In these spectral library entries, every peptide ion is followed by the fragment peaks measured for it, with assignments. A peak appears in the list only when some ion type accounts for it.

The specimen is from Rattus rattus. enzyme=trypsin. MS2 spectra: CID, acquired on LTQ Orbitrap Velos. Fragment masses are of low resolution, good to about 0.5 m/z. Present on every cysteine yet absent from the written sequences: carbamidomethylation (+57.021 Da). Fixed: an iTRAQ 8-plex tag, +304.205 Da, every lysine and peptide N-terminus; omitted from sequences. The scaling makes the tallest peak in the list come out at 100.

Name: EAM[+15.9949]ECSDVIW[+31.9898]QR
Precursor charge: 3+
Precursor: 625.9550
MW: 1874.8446
303.28  12 "y2"
367.45  5 "y5 2+"
434.35  28 "b1"
435.32  6 "b1 13C"
468.44  5 "y7 2+"
471.30  15 "b5 2+"
505.32  21 "b2"
521.26  85 "y3"
522.26  18 "y3 13C"
548.46  9 "y8 2+"
563.37  13 "b7-H2O 2+"
572.30  64 "b7 2+"
634.36  100 "y4"
635.34  27 "y4 13C"
652.39  25 "b3"
669.46  14 "b9-H2O 2+"
678.55  29 "b9 2+"
721.78  5 "y11 2+"
733.45  17 "y5"
734.55  6 "y5 13C"
781.43  24 "b4"
782.43  6 "b4 13C"
787.28  8 "b10 2+"
848.43  17 "y6"
849.48  7 "y6 13C"
935.53  15 "y7"
936.51  6 "y7 13C"
941.41  9 "b5"
1028.50  5 "b6"
1143.49  35 "b7"
1144.46  11 "b7 13C"
1242.51  16 "b8"
1243.50  8 "b8 13C"
Estimated probability: 0.90

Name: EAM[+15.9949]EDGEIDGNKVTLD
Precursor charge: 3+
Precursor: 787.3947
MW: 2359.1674
247.18  3 "y2"
348.24  6 "y3"
434.31  5 "b1"
447.37  6 "y4"
598.54  8 "b8 2+"
652.34  5 "b3"
879.60  5 "y5"
948.62  10 "b12-H2O 2+"
953.59  3 "b6"
957.45  37 "b12 2+"
1007.30  100 "b13 2+"
1048.85  28 "b14-H2O 2+"
1057.58  9 "b14 2+"
1082.52  23 "b7"
1083.56  11 "b7 13C"
1165.62  9 "y8"
1166.77  4 "y8 13C"
1195.56  8 "b8"
1196.65  3 "b8 13C"
1310.57  4 "b9"
Estimated probability: 0.99

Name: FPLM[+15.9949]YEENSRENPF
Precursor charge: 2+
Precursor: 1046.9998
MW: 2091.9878
424.32  23 "a1"
452.30  86 "b1"
453.32  12 "b1 13C"
749.36  5 "y6"
863.47  15 "y7"
864.50  5 "y7 13C"
916.25  24 "b12 2+"
974.55  7 "y8-H2O"
992.48  16 "y8"
993.61  6 "y8 13C"
1101.55  5 "b6"
1121.58  8 "y9"
1122.54  4 "y9 13C"
1230.64  4 "b7"
1284.53  13 "y10"
1285.53  8 "y10 13C"
1344.71  3 "b8"
1623.64  6 "y13-H2O"
1624.67  9 "y13-NH3"
1625.62  6 "y13-NH3 13C"
1641.67  100 "y13"
1642.64  86 "y13 13C"
Estimated probability: 0.95

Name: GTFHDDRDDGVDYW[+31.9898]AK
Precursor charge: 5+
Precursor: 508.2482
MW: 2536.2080
226.20  3 "y1 2+"
261.78  5 "y2 2+"
451.37  92 "y1"
452.38  16 "y1 13C"
522.40  34 "y2"
523.30  7 "y2 13C"
545.74  25 "b12 3+"
600.03  30 "b13 3+"
672.95  100 "b14 3+"
760.64  3 "b11 2+"
818.04  9 "b12 2+"
Estimated probability: 0.85